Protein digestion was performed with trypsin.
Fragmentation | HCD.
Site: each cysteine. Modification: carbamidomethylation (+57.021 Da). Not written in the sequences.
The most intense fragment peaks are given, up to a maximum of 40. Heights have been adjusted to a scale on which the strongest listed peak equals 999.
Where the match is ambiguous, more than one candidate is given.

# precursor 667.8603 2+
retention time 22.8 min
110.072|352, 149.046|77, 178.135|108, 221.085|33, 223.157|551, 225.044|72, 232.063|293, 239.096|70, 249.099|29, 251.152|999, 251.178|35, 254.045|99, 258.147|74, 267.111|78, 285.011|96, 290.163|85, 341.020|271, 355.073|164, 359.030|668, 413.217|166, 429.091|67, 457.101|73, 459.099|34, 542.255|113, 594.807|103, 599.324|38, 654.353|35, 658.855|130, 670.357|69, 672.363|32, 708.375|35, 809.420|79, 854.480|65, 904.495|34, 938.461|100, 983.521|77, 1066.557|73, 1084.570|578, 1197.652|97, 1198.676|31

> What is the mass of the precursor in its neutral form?
By the relation M = (m/z − 1.00728) × 2, M is 1333.706 Da.

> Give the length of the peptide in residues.
The peptide has 11 residues.

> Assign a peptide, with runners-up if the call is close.
1) HLTEALKEHEK (0.99)

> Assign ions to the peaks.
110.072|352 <imm(H)>, 149.046|77 <n/a>, 178.135|108 <n/a>, 221.085|33 <n/a>, 223.157|551 <a_2>, 225.044|72 <n/a>, 232.063|293 <n/a>, 239.096|70 <n/a>, 249.099|29 <EH-H2O internal>, 251.152|999 <b_2>, 251.178|35 <n/a>, 254.045|99 <n/a>, 258.147|74 <y_2-H2O>, 267.111|78 <EH internal>, 285.011|96 <n/a>, 290.163|85 <n/a>, 341.020|271 <n/a>, 355.073|164 <n/a>, 359.030|668 <n/a>, 413.217|166 <y_3>, 429.091|67 <n/a>, 457.101|73 <n/a>, 459.099|34 <n/a>, 542.255|113 <y_4>, 594.807|103 <b_10++>, 599.324|38 <n/a>, 654.353|35 <n/a>, 658.855|130 <precursor-H2O++>, 670.357|69 <y_5>, 672.363|32 <n/a>, 708.375|35 <n/a>, 809.420|79 <n/a>, 854.480|65 <y_7>, 904.495|34 <b_8-H2O>, 938.461|100 <n/a>, 983.521|77 <y_8>, 1066.557|73 <y_9-H2O>, 1084.570|578 <y_9>, 1197.652|97 <y_10>, 1198.676|31 <n/a>

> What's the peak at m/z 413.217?
m/z 413.217 corresponds to y_3, i.e. the last 3 residues (HEK), charge 1+.

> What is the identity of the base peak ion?
The peak at m/z 251.152 belongs to b_2, i.e. the first 2 residues (HL), charge 1+.